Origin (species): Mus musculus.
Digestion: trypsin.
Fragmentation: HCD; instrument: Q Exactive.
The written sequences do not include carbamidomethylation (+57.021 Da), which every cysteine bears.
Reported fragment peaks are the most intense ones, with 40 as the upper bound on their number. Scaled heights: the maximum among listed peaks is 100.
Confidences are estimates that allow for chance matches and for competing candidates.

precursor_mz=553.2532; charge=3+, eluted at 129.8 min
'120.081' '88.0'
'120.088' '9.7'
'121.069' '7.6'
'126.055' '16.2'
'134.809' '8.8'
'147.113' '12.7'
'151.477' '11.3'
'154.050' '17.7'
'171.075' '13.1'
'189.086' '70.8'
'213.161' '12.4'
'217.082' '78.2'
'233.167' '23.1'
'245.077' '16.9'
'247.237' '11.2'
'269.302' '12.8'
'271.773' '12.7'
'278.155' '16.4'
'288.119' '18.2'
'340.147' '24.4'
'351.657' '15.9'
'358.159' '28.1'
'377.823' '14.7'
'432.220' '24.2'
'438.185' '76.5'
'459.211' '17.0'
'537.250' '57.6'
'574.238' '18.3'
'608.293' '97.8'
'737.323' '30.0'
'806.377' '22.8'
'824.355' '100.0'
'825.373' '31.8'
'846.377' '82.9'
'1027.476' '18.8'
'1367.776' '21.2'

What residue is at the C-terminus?
That is lysine (K).

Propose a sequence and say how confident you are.
1) SELEDFLSEAVCMK, almost certain, 99%

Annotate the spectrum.
y7+ at 824.355, y5+ at 608.293, F immonium at 120.081, b2+ at 217.082, y3+ at 438.185, a2+ at 189.086, y4+ at 537.250, y6+ at 737.323, internal LED at 358.159, b5+ at 574.238, internal SEA at 288.119, b4+ at 459.211, internal ED at 245.077, y2+ at 278.155, y1+ at 147.113

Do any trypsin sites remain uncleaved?
It has none.

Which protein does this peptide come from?
Tyrosine-protein kinase receptor UFO (Axl, Q00993), residues 571 to 584.

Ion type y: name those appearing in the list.
y1, y2, y3, y4, y5, y6 and y7.